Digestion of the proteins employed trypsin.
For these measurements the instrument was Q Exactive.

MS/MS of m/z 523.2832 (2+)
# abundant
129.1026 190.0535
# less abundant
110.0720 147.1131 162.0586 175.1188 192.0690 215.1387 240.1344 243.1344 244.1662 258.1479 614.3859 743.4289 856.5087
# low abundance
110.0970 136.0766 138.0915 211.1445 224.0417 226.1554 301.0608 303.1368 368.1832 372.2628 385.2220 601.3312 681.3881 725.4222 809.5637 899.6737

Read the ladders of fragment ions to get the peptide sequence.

Precursor neutral mass is 1044.552 Da (m/z 523.2832, charge state 2+).

From a start of water plus a proton (19.018), the y ions read from the C-terminal end:
y1 147.1131: +128.0953 = K
y2 244.1662: +97.0531 = P
y3 372.2628: +128.0966 = K
y5 614.3859: +242.1231 = possibly E + L/I, or K + N
y6 743.4289: +129.0430 = E
y7 856.5087: +113.0798 = L/I
What is left from the last y ion to MH+: 189.05 = M(+15.99) with the terminal +42.01

b ladder from the N-terminus, baseline proton = 1.007:
b1 190.0535: +189.0462 = M(+15.99) with the terminal +42.01
b2 303.1368: +113.0833 = L/I

These steps get as far as [Acetyl]-M[Oxidation]LE{242.1231}KPK, leaving the gaps open. L is written for L/I.

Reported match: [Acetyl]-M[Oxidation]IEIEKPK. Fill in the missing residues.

Gap 242.1231 -> IE (242.127)
The whole peptide comes to 1044.553 Da, against 1044.552 measured.

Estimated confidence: high
Assigned peaks: {"147.1131": "y1+", "244.1662": "y2+", "372.2628": "y3+", "614.3859": "y5+", "743.4289": "y6+", "856.5087": "y7+", "190.0535": "b1+", "303.1368": "b2+", "129.1026": "y1-H2O+", "226.1554": "y2-H2O+", "725.4222": "y6-H2O+", "368.1832": "b3-CH4SO+", "162.0586": "a1+", "215.1387": "internal IE-CO", "243.1344": "internal IE"}